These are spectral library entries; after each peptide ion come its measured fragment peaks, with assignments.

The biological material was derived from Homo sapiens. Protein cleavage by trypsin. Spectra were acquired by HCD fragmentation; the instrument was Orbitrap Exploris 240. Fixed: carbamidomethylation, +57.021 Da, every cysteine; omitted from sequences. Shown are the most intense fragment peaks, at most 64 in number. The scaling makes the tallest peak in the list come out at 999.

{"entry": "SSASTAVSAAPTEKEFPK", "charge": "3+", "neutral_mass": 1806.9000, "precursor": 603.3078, "msms": {"120.08": [238, "immonium F"], "129.07": 176, "129.10": [999, "y1-18"], "130.09": [707, "y1-17"], "136.08": 898, "147.08": [251, "a2"], "147.11": [362, "y1"], "157.06": [219, "b2-18"], "157.10": 244, "159.08": 198, "173.13": 119, "175.07": [236, "b2"], "175.11": 325, "175.12": 163, "180.11": 110, "185.09": 195, "185.16": 185, "201.12": 97, "203.10": 317, "223.16": 249, "226.15": [129, "y2-18"], "228.10": [221, "b3-18"], "231.10": 105, "242.11": 114, "244.17": [888, "y2"], "245.08": 127, "251.15": 379, "331.16": [110, "internal ASTA"], "342.18": 123, "344.14": 123, "359.20": 620, "467.22": 118, "488.26": [159, "y8^2"], "498.22": 150, "522.27": 180, "576.27": 101, "577.30": 122, "609.30": 576, "610.31": 181, "652.35": [128, "y12^2"], "661.33": 123, "662.32": 156, "678.34": 99, "679.34": [100, "y13-17^2"], "732.36": 101, "742.30": 97, "746.83": 310, "772.36": 139, "781.40": 104, "781.90": [150, "y15^2"], "829.38": 451, "867.38": 189, "913.44": 135, "932.51": 125, "944.41": 330, "955.51": 252, "962.50": 354, "975.52": [456, "y8"], "994.46": 101, "1046.55": [149, "y9"], "1072.47": 120, "1117.59": [106, "y10"], "1186.52": 102, "1204.63": [248, "y11"]}}
Match confidence: 99%

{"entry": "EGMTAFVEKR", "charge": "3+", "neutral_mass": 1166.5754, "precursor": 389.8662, "msms": {"120.08": [642, "immonium F"], "127.09": 65, "129.07": 55, "129.10": 392, "130.09": 204, "131.08": 119, "136.08": 221, "141.07": 81, "145.10": 81, "147.11": 316, "159.08": [68, "a2"], "171.11": 182, "173.13": 101, "175.12": [351, "y1"], "183.11": 59, "183.15": 87, "185.16": 130, "187.11": 58, "187.14": 73, "197.13": 106, "199.11": 79, "199.18": 145, "200.14": 65, "201.12": 111, "204.13": 91, "215.14": 184, "217.14": 257, "253.17": 63, "260.20": 69, "262.15": 165, "288.20": 67, "289.19": 62, "294.18": 68, "303.22": [72, "y2"], "319.16": 69, "331.20": 119, "338.18": 59, "339.70": [106, "y5^2"], "346.71": 233, "355.55": 745, "373.22": 999, "375.22": [115, "y6^2"], "425.74": [103, "y7^2"], "427.75": 143, "432.26": [92, "y3"], "451.27": 66, "482.27": [65, "y8-18^2"], "484.29": 744, "496.30": 57, "517.27": 61, "527.27": 56, "531.33": [133, "y4"], "532.81": 581, "534.30": 86, "537.28": 78, "550.30": 86, "561.27": 85, "566.29": 77, "579.34": 67, "595.36": 317, "596.36": 86, "678.38": [209, "y5"], "692.41": 377, "698.39": 104}}
Match confidence: 99%

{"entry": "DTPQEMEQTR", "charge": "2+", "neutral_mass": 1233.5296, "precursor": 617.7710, "msms": {"129.10": 626, "130.09": 92, "145.06": 152, "147.11": 188, "157.10": 186, "159.09": 120, "175.12": [459, "y1"], "184.07": 86, "189.09": [207, "a2"], "202.08": 223, "216.10": 157, "217.08": [94, "b2"], "226.12": 314, "229.09": 95, "240.13": 99, "244.17": 112, "259.10": 92, "272.17": 371, "288.20": 670, "298.11": 111, "355.14": 83, "390.20": 146, "469.18": 134, "489.28": 345, "501.22": [237, "y8-17^2"], "509.73": [999, "y8^2"], "533.27": [108, "y4"], "572.28": 84, "576.31": 221, "582.26": 149, "586.26": 290, "599.30": 82, "600.30": 273, "601.30": 105, "607.79": 107, "608.30": 190, "608.79": 142, "609.29": 101, "633.33": 978, "664.31": [233, "y5"], "716.37": 111, "717.37": 161, "732.39": 131, "746.42": 201, "793.35": [454, "y6"], "803.44": 346, "832.41": 144, "848.41": 96, "860.46": 320, "890.46": 111, "902.45": 102, "904.38": [119, "y7-17"], "917.48": 309, "919.44": 273, "921.41": [284, "y7"], "922.40": 112, "949.45": 113, "974.50": 209, "1018.46": [306, "y8"], "1020.49": 159, "1031.52": 92, "1032.52": 94, "1077.51": 122, "1134.53": 291}}
Match confidence: 99%

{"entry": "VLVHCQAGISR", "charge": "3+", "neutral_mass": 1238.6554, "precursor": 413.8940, "msms": {"120.08": 503, "129.10": 999, "130.09": 152, "136.08": 180, "141.10": 44, "141.14": 72, "143.12": 74, "147.11": 254, "158.09": [43, "y1-17"], "166.06": 68, "169.13": 227, "171.11": 77, "173.13": 70, "175.12": [367, "y1"], "183.15": 161, "185.16": [379, "a2"], "197.13": 86, "197.16": 105, "201.12": 57, "207.11": 88, "209.10": 115, "211.15": 43, "213.16": [104, "b2"], "235.11": 42, "237.13": 70, "244.17": 201, "274.19": 137, "358.19": 46, "378.19": 102, "385.26": 40, "387.20": 57, "392.72": 237, "405.76": 46, "408.23": 180, "430.28": 55, "432.26": [81, "y4"], "450.24": 130, "457.74": 48, "464.72": [225, "y8^2"], "499.26": 49, "499.77": 795, "503.29": [73, "y5"], "514.27": 84, "547.27": 58, "556.31": 955, "561.31": 95, "570.80": [48, "y10^2"], "575.28": 46, "600.38": 416, "610.31": 59, "614.30": 83, "615.30": 154, "618.33": 95, "631.36": [55, "y6"], "632.30": 413, "633.31": 54, "699.46": 233, "712.31": 54, "728.39": 94, "791.38": [193, "y7"], "824.43": 46, "882.45": 68, "914.47": 83, "937.51": 53}}
Match confidence: 99%

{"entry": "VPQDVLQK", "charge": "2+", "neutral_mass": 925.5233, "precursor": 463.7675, "msms": {"120.08": 338, "127.09": 114, "129.07": 200, "129.10": [999, "y1-18"], "130.09": [292, "y1-17"], "133.04": 118, "136.08": 358, "143.12": 109, "147.11": [444, "y1"], "155.08": 88, "157.13": 131, "158.09": 108, "159.09": 103, "169.13": [256, "a2"], "170.06": 92, "173.13": 82, "175.12": 566, "185.13": 116, "187.14": 281, "197.13": [202, "b2"], "198.13": 87, "201.12": 510, "207.11": 120, "212.11": 103, "213.12": 134, "215.14": 136, "223.11": 91, "225.10": 109, "226.12": 147, "229.12": 86, "240.10": 92, "258.15": [148, "y2-17"], "359.03": 79, "360.03": 156, "361.70": 120, "371.22": 105, "372.23": 265, "405.72": [132, "y7-17^2"], "414.23": [867, "y7^2"], "431.09": 81, "435.27": 101, "440.22": [80, "b4"], "446.25": 81, "453.77": 85, "454.27": 91, "458.31": 135, "525.29": 136, "537.27": 83, "572.34": 90, "602.36": 120, "628.34": 110, "640.34": 116, "644.37": 152, "652.30": 100, "683.37": 113, "700.42": 147, "713.43": 332, "722.42": 118, "730.41": [210, "y6"], "743.34": 135, "772.38": 104, "787.49": 111, "812.34": 136, "827.46": [156, "y7"]}}
Match confidence: 99%